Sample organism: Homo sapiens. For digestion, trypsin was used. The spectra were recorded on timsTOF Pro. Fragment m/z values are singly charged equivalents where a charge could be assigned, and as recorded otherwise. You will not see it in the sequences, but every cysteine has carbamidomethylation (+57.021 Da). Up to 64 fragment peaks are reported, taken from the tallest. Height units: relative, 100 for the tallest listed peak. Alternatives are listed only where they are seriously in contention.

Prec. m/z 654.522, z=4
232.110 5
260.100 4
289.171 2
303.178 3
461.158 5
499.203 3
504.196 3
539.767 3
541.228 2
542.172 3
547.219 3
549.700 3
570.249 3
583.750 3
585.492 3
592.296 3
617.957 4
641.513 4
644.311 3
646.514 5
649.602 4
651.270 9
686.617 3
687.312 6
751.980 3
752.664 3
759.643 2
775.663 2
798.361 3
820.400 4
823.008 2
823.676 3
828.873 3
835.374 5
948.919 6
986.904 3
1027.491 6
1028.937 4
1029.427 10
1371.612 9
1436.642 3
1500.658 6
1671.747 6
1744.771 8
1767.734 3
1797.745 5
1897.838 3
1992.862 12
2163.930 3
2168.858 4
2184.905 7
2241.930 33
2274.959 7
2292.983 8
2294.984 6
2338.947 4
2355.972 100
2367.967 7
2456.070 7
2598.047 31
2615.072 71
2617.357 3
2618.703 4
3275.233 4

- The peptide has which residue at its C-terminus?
  Arginine, written R.

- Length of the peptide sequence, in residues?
  21 residues in total.

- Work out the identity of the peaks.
  303.178 -> y2 +QR, 835.374 -> y6, 1371.612 -> y11, 1500.658 -> y12 +E, 1797.745 -> y14 +CH, 948.919 -> y15^2 +V, 1028.937 -> y16^2 +C, 2184.905 -> y17 +Q, 2241.930 -> y18 +G, 2355.972 -> y19 +N, 1992.862 -> y16-CH4SO, 2338.947 -> y19-NH3, 549.700 -> b9-NH3^2, 232.110 -> a2, 2615.072 -> precursor

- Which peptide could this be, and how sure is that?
  CVNGQCVCHEGFM[Oxidation]GKDCKEQR - confident

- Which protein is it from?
  Tenascin (TNC, P24821), residues 542 to 562.

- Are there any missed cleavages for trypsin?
  Yes, 2; the enzyme did not cut after K15 and K18.

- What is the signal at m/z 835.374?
  The peak at m/z 835.374 comes from y6, that is, the last 6 residues (DCKEQR), charge 1+.

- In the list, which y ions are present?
  y2, y6, y11, y12, y14, y15, y16, y17, y18 and y19.